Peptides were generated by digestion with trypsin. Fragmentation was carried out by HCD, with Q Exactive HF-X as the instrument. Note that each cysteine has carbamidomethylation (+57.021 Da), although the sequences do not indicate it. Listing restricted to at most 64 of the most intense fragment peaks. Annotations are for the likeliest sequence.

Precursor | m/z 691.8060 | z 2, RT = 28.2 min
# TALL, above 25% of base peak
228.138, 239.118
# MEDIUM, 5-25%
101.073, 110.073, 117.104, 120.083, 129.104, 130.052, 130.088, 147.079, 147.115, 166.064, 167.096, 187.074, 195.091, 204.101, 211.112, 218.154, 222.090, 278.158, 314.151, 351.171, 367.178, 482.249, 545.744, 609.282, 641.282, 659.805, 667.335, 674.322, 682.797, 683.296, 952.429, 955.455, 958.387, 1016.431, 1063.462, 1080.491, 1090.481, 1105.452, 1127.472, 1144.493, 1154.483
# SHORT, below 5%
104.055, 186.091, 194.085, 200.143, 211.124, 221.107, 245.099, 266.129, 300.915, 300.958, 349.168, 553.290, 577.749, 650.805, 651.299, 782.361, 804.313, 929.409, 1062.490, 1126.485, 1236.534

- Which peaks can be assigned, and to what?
  147.12 (y_1), 278.16 (y_2), 482.25 (y_4), 553.29 (y_5), 667.34 (y_6), 782.36 (y_7), 1016.43 (y_9), 1144.49 (y_10), 641.28 (y_11²⁺), 239.12 (b_2), 367.18 (b_3), 958.39 (b_9), 1105.45 (b_10), 129.10 (y_1-H2O), 130.09 (y_1-NH3), 952.43 (y_9-CH4SO), 1080.49 (y_10-CH4SO), 1126.49 (y_10-H2O), 1127.47 (y_10-NH3), 609.28 (y_11-CH4SO²⁺), 221.11 (b_2-H2O), 349.17 (b_3-H2O), 211.12 (a_2), 659.81 (p-CH4SO²⁺), 682.80 (p-H2O²⁺), 683.30 (p-NH3²⁺), 186.09 (int. NA), 266.13 (int. HQ), 101.07 (Imm-Q), 104.06 (Imm-M), 110.07 (Imm-H), 120.08 (Imm-F)

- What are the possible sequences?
  THQSM[+15.9949]DNAGFMK
Reliability: very strong, 99%

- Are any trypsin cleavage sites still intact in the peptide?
  Zero missed sites.